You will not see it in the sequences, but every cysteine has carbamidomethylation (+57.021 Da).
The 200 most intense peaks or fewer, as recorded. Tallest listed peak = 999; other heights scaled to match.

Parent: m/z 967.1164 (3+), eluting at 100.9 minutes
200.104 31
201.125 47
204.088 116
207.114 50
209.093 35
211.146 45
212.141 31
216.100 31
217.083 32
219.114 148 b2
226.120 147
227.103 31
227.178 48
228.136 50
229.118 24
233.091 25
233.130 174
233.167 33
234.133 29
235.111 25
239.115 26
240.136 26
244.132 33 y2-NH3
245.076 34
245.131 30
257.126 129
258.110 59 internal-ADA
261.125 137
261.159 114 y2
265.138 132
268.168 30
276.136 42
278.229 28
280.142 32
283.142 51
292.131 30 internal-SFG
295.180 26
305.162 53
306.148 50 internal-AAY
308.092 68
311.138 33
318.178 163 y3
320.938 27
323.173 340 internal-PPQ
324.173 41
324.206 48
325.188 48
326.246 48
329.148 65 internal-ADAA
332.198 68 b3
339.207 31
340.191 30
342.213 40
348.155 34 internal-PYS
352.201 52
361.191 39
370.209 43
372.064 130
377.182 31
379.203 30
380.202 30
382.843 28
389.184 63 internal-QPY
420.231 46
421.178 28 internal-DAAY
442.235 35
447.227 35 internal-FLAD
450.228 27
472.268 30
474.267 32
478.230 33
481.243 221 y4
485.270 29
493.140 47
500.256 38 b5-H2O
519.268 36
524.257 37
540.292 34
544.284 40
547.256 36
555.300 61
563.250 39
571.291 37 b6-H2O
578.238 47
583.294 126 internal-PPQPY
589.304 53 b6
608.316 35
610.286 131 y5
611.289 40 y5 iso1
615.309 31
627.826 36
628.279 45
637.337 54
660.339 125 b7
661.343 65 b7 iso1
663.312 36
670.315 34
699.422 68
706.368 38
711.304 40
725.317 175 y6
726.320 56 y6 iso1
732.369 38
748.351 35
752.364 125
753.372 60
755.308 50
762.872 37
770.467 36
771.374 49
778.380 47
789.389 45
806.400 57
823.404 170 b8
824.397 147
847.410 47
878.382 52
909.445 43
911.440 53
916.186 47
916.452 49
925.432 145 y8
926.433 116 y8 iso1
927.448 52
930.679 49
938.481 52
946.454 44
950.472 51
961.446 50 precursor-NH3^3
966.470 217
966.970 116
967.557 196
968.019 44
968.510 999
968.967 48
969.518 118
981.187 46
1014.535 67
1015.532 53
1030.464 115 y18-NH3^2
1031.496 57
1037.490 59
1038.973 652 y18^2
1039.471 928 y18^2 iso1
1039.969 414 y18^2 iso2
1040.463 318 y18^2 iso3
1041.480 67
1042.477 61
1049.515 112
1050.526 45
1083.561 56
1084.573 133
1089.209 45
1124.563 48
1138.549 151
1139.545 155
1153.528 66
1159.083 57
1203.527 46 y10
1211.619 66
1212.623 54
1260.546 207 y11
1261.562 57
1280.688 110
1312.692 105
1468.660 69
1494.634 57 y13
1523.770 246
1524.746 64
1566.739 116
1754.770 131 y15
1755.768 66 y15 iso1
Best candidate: AFLADAAYPPQPYSFGYDTVDEYGNK
Confidence in the match: 99%
Mass error: +8.6 ppm | Matched intensity: 39% | Cleavages seen: 15 of 25 | Organism: Ixodes scapularis | Neutral mass: 2898.327 Da

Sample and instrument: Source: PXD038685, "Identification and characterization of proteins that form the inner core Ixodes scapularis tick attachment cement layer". The study's record names Ixodes scapularis and Oryctolagus cuniculus. Sample conditions: extract: urea protein extract, trypsin digest. The protease used was trypsin. Acquisition instrument: Q Exactive HF.